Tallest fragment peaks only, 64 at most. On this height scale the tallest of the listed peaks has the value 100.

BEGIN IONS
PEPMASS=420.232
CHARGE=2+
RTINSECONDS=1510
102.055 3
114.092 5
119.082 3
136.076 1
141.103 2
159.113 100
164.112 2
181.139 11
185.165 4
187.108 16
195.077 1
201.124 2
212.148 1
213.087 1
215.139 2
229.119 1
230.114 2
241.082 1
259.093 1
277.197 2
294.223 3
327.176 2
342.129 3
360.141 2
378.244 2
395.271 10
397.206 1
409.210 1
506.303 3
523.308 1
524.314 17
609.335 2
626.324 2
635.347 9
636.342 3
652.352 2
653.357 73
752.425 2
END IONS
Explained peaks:
181.139,y1
294.223,y2
395.271,y3
524.314,y4
653.357,y5
752.425,y6
187.108,b2
164.112,y1-NH3
277.197,y2-NH3
378.244,y3-NH3
506.303,y4-H2O
635.347,y5-H2O
159.113,a2
201.124,internal VE-CO
215.139,internal TL
229.119,internal VE
241.082,internal EE-H2O
259.093,internal EE
342.129,internal EET-H2O
360.141,internal EET
102.055,imm(E)
Likeliest peptide: SVEETLR(+6) [85%]; or SVEETIR(+6) [10%]
The I/L forms fit the peaks equally well.
Modifications: a heavy SILAC label on R7; Molecular formula: C28[13C]6H60N10O14; Theoretical neutral mass: 838.4492 Da; Matched intensity: 89%; Cleavages seen: 6 of 6; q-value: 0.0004

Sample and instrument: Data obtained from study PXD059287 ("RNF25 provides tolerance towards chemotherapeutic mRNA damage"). Source organism: Homo sapiens. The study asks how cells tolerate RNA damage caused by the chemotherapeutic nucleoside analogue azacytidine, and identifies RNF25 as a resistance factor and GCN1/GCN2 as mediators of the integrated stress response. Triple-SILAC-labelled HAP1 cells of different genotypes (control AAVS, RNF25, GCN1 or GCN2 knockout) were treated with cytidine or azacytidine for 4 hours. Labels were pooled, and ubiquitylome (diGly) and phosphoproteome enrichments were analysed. Cleaved with trypsin. Acquired on Q Exactive Plus with HCD.